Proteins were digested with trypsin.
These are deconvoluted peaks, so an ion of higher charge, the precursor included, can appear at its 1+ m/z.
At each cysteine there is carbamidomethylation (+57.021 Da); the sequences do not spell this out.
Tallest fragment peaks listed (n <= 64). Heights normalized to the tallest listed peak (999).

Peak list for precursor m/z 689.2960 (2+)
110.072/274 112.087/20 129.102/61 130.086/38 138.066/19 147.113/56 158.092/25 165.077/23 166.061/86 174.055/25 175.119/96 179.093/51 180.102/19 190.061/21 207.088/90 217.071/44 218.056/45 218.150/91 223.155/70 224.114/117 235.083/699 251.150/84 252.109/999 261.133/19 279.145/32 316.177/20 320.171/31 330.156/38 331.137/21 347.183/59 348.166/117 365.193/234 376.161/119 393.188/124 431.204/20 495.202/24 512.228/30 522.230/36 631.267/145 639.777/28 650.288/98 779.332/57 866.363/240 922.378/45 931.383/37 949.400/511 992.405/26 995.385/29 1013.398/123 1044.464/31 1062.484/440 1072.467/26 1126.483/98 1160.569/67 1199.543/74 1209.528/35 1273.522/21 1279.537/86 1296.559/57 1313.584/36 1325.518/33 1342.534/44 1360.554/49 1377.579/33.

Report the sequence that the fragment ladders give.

For precursor m/z 689.2960 and charge 2+: neutral mass 1376.577 Da.

y ladder as read from the C-terminus, with water plus a proton (19.018) as the base:
y1 175.119: +156.101 = R
y(n) 393.188: +218.069 = a gap that could be A + M(+15.99), or M + S
y(n) 522.230: +129.042 = E
y(n) 650.288: +128.058 = Q
y(n) 779.332: +129.044 = E
y(n) 866.363: +87.031 = S
y(n) 1013.398: +147.035 = M(+15.99)
y(n) 1126.483: +113.085 = L/I
The last y ion falls 251.10 short of MH+, which corresponds to a gap that could be H + N

b series, read from the N-terminus, starting from a proton (1.007):
b2 252.109: +251.102 = a gap that could be H + N
b3 365.193: +113.084 = L/I
b4 512.228: +147.035 = M(+15.99)

Sequence with mass gaps: [251.102]LM(ox)SEQE[218.069]R. L = Leu or Ile.

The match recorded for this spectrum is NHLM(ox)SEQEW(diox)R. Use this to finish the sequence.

- NH: calculated 251.102, observed 251.102
- W(diox): calculated 218.069, observed 218.069
Total: 1376.578 Da calculated, 1376.577 Da from the precursor.

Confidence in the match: 90%
Matched peaks:
110.072	immonium H
112.087	immonium R-NH3
158.092	y1-NH3
175.119	y1
223.155	int. HL-CO
224.114	a2
235.083	b2-NH3
251.150	int. HL
252.109	b2
347.183	b3-H2O
348.166	b3-NH3
365.193	b3
376.161	y2-NH3
393.188	y2
495.202	b4-NH3
512.228	b4
522.230	y3
650.288	y4
779.332	y5
866.363	y6
949.400	y7-CH4SO
995.385	y7-H2O
1013.398	y7
1062.484	y8-CH4SO
1126.483	y8
1199.543	y9-CH4SO
1377.579	parent